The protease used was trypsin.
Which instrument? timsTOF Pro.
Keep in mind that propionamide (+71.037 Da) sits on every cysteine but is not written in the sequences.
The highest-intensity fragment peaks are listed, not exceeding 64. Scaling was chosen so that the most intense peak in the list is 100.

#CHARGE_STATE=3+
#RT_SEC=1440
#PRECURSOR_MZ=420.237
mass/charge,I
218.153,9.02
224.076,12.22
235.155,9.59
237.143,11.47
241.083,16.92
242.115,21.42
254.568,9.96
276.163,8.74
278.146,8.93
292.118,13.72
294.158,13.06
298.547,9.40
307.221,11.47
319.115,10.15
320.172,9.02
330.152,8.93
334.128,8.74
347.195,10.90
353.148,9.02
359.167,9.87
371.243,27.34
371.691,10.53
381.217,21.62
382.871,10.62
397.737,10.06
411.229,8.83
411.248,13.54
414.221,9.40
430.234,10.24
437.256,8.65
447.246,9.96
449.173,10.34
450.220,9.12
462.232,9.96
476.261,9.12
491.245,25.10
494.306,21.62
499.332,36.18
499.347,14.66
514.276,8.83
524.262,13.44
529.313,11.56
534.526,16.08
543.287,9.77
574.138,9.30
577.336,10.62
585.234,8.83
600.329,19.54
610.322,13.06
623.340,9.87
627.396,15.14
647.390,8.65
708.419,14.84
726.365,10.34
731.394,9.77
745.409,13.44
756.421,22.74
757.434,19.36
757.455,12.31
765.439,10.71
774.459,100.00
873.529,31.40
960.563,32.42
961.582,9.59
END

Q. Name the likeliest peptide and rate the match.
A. SGGPSVFQKPVR (99%)

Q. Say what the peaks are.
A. 242.115 (GPS internal) | 371.243 (y3) | 462.232 (SVFQ internal) | 499.332 (y4) | 529.313 (y9++) | 577.336 (y11-H2O++) | 627.396 (y5) | 757.434 (y6-NH3) | 774.459 (y6) | 873.529 (y7) | 960.563 (y8)

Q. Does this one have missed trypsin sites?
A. There are none.